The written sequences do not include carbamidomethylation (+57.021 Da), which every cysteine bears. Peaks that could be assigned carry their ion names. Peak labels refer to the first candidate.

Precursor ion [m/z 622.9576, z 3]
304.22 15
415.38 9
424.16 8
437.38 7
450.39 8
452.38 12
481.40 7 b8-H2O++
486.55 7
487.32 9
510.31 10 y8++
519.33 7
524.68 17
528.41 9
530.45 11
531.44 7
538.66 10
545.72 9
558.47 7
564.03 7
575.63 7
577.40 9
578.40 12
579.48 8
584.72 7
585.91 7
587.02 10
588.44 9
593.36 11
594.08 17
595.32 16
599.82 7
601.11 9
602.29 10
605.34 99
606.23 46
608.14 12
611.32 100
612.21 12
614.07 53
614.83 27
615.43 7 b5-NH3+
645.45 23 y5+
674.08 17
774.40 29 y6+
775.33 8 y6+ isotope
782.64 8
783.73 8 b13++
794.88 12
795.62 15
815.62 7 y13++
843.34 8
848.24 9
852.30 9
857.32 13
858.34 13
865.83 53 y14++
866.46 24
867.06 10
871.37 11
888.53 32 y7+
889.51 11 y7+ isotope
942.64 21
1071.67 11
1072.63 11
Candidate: K[+8.0142]TEK[+8.0142]EDTMNENDNFK[+8.0142]
Assignment confidence: secure
Competing matches: none
Modified residues: a heavy SILAC label on K1, a heavy SILAC label on K4 and a heavy SILAC label on K15
Calculated mass: 1865.8528 Da
Precursor error: -1.0 ppm
Matched intensity: 19%
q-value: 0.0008
Protein: Uncharacterized protein (NWMN_0364, A0A0H3K685)
Species: Staphylococcus aureus
Order taken from the database: E3-T7, N11-N13, F14-K15

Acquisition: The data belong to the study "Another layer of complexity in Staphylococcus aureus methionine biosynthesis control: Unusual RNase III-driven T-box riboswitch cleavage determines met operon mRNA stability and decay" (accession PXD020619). Sample organism: Staphylococcus aureus subsp. aureus str. Newman. Proteins were subjected to digestion with trypsin. Note that fragmentation was by CID. Fragments were measured at unit resolution, so match them within 0.5 m/z.